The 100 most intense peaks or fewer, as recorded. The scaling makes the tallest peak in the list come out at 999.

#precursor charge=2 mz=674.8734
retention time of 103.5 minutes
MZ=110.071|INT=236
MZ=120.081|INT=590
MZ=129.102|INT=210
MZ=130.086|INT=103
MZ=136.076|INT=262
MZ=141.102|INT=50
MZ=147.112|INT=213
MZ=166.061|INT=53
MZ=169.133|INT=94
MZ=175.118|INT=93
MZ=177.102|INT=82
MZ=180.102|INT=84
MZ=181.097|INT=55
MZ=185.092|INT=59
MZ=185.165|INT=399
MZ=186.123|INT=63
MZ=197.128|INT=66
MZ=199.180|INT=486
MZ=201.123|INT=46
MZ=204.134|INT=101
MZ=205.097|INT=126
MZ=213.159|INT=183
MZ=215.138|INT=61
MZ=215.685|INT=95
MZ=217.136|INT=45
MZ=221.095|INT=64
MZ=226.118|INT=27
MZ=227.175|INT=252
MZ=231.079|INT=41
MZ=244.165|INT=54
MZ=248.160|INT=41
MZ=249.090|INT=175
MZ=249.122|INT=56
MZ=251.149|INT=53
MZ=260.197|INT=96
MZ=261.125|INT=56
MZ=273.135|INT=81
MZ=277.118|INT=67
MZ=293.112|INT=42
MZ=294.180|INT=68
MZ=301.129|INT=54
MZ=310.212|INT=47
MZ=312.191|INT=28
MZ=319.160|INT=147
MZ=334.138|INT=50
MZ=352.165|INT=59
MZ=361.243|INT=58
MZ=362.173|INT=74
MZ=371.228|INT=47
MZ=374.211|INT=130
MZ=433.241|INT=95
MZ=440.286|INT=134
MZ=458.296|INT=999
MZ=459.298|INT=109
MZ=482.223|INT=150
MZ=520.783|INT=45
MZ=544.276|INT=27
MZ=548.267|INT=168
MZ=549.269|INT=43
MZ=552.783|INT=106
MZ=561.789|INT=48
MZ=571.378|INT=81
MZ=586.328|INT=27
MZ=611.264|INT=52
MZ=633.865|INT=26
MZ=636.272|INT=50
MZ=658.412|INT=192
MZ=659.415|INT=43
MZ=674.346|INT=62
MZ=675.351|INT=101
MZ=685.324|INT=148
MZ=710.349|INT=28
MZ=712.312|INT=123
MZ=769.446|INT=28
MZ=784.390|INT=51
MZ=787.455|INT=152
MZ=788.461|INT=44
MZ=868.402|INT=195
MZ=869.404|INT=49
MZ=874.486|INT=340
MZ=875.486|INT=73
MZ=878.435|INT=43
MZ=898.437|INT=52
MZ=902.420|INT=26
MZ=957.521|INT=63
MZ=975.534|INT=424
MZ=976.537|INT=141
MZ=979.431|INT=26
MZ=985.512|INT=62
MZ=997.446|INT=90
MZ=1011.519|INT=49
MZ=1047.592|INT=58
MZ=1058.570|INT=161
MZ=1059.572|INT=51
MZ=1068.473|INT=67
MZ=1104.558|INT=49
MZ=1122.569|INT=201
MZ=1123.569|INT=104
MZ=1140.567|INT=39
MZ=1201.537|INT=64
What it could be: {"LLM(ox)TSESIPTLK": "almost certain"}
Modified residues: oxidation on M3
Monoisotopic mass: 1347.7320 Da
Error: +0.2 ppm
Bonds covered: 10 of 11
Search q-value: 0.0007
Neutral mass: 1347.732 Da
Peak assignments: [(458.296, "y4"), (199.180, "a2"), (975.534, "y9"), (874.486, "y8"), (227.175, "b2"), (147.112, "y1"), (129.102, "y1-H2O"), (1122.569, "y10"), (658.412, "y6"), (1058.570, "y10-CH4SO"), (787.455, "y7"), (976.537, "y9 13C"), (440.286, "y4-H2O"), (374.211, "b3"), (459.298, "y4 13C"), (552.783, "y10-H2O++"), (1123.569, "y10 13C"), (130.086, "y1-NH3"), (260.197, "y2"), (571.378, "y5"), (362.173, "LM(ox)T internal"), (875.486, "y8 13C"), (294.180, "IPT-H2O internal"), (957.521, "y9-H2O"), (361.243, "y3"), (1059.572, "y10-CH4SO 13C"), (1104.558, "y10-H2O"), (561.789, "y10++"), (310.212, "b3-CH4SO"), (788.461, "y7 13C"), (659.415, "y6 13C"), (312.191, "IPT internal"), (769.446, "y7-H2O"), (544.276, "b5-H2O")]

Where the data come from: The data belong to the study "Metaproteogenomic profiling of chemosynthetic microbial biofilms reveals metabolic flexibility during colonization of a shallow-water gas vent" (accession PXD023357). Sample details: organism: microbial mat metagenome (Epsilon- and Gammaproteobacteria); material: filamentous microbial biofilm; setting: shallow-water marine gas vent, about 3 m depth; extract: total protein, Laemmli buffer and urea, in-gel trypsin digest; method: label-free nanoLC-MS/MS, C18, Q Exactive HF, data-dependent acquisition. The peptides result from digestion with trypsin.